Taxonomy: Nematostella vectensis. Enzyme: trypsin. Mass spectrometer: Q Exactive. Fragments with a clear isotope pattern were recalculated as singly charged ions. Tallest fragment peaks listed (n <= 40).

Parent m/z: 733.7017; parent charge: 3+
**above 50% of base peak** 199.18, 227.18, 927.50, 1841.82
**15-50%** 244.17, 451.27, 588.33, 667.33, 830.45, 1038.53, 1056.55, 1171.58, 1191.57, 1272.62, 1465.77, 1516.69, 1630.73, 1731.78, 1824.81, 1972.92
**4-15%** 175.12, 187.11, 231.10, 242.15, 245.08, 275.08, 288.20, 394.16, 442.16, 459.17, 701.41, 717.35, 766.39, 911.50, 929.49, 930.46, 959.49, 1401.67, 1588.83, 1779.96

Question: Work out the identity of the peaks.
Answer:
  175.12 y1
  288.20 y2
  451.27 y3
  588.33 y4
  701.41 y5
  830.45 y6
  927.50 y7
  1056.55 y8
  1171.58 y9
  1401.67 y11
  1516.69 y12
  1630.73 y13
  1731.78 y14
  1972.92 y16
  227.18 b2
  1038.53 y8-H2O
  1841.82 y15-H2O
  199.18 a2
  231.10 ET internal
  242.15 IQ internal
  245.08 DE internal

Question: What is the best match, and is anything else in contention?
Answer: ILIQTNDETDEPELHYLR
Match confidence: secure, 99%

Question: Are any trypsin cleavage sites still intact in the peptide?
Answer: None.

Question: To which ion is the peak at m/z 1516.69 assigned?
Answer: That peak, m/z 1516.69, is y12: the last 12 residues (DETDEPELHYLR), charge 1+.

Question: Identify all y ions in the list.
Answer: y1, y2, y3, y4, y5, y6, y7, y8, y9, y11, y12, y13, y14 and y16.

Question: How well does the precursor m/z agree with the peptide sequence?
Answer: That is an error of -1.0 ppm, since the calculated m/z is 733.7025.